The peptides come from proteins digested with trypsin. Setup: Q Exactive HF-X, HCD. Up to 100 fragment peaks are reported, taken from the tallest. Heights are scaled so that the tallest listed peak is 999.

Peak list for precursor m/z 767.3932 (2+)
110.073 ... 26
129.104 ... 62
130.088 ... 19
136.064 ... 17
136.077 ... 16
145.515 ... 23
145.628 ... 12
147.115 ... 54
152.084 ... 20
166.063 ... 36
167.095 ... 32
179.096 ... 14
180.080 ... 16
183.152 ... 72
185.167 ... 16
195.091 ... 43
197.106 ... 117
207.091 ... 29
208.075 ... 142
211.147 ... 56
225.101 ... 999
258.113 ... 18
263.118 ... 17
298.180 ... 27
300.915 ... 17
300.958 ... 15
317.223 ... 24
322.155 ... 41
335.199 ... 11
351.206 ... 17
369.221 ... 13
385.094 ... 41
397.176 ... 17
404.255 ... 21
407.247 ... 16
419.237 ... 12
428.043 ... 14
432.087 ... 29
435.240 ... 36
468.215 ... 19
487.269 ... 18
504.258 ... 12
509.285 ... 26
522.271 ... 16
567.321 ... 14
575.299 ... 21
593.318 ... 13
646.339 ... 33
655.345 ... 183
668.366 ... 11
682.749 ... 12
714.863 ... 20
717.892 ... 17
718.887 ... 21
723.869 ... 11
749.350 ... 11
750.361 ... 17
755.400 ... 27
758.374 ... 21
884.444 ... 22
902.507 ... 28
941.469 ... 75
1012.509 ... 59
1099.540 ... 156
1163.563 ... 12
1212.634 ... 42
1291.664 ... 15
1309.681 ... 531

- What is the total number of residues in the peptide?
  It has 15 residues.

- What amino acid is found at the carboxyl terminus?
  K = lysine.

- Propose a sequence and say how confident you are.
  {"SHPLSAGESTYSGIK": "confident"}

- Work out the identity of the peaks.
  225.101 = b2 | 1309.681 = y13 | 655.345 = y13^2 | 1099.540 = y11 | 197.106 = a2 | 941.469 = y9 | 183.152 = internal PL-CO | 129.104 = y1-H2O | 1012.509 = y10 | 211.147 = internal PL | 147.115 = y1 | 1212.634 = y12 | 322.155 = b3 | 435.240 = b4 | 646.339 = y13-H2O^2 | 207.091 = b2-H2O | 298.180 = internal PLS | 755.400 = y7 | 110.073 = immonium H | 317.223 = y3 | 884.444 = y8 | 404.255 = y4 | 575.299 = b6-H2O | 714.863 = y14-H2O^2 | 130.088 = y1-NH3 | 258.113 = internal AGE | 136.077 = immonium Y | 522.271 = b5 | 407.247 = a4 | 1291.664 = y13-H2O | 567.321 = y5 | 593.318 = b6 | 369.221 = internal PLSA | 504.258 = b5-H2O | 668.366 = y6 | 723.869 = y14^2

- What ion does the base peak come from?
  m/z 225.101 is identified as b2, representing the first 2 residues (SH), charge 1+.